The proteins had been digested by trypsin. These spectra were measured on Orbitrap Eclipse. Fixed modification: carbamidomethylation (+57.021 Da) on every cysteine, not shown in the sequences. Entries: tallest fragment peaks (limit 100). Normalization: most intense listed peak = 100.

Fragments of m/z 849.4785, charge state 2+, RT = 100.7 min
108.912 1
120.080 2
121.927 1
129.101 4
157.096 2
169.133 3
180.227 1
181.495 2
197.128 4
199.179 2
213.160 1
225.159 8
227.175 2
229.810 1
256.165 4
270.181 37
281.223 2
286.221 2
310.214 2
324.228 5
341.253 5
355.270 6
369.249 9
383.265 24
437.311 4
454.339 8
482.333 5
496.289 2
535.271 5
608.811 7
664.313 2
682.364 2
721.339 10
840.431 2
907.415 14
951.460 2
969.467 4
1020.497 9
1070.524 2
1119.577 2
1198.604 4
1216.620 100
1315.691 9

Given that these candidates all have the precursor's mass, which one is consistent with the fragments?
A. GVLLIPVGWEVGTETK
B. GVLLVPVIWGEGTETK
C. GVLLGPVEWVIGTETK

B, peptide GVLLVPVIWGEGTETK.

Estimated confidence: 99%
Assigned peaks:
129.10,a2
157.10,b2
169.13,int VP-CO
197.13,int VP
199.18,int LL-CO
213.16,int VL
227.18,int LL
270.18,b3
310.21,int LVP
355.27,a4
383.27,b4
454.34,a5
482.33,b5
496.29,int PVIW
535.27,y5
608.81,y11^2
664.31,y6
721.34,y7
907.42,y8
1020.50,y9
1198.60,y11-H2O
1216.62,y11
1315.69,y12